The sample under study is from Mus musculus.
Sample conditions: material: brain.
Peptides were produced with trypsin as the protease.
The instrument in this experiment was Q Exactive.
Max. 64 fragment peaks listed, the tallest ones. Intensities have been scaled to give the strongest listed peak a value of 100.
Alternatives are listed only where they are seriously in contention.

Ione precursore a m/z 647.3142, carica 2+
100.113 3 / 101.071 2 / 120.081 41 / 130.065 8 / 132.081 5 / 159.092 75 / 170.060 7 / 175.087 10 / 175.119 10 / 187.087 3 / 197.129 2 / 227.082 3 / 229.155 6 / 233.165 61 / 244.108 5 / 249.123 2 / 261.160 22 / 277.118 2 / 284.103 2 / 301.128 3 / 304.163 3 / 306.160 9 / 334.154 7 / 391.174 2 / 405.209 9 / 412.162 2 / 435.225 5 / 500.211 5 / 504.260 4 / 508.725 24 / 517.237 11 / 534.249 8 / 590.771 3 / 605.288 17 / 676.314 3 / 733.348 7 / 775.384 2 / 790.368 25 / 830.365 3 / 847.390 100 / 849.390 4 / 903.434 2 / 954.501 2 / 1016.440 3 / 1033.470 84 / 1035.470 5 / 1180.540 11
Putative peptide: IFWGGQAETER
Reliability: 99%
Modified residues: none | Calculated monoisotopic mass: 1292.6149 Da | Mass error: -0.9 ppm | From protein: Potassium voltage-gated channel, shaker-related subfamily, beta member 3 (Kcnab3, Q8VD73) | Organism: Mus musculus | Measured neutral mass: 1292.614 Da | Order not shown by the fragments: none
Peak labels:
175.12  y1 +R
304.16  y2 +E
405.21  y3 +T
534.25  y4 +E
605.29  y5 +A
733.35  y6 +Q
790.37  y7 +G
847.39  y8 +G
1033.47  y9 +W
517.24  y9(2+)
1180.54  y10 +F
590.77  y10(2+)
261.16  b2 +IF
504.26  b4 +WG
830.37  y8-17
1016.44  y9-17
508.73  y9-17(2+)
233.17  a2
244.11  int(WG)
301.13  int(WGG)
306.16  int(FW-28)
334.15  int(FW)
391.17  int(FWG)
101.07  imm(Q)
120.08  imm(F)
159.09  imm(W)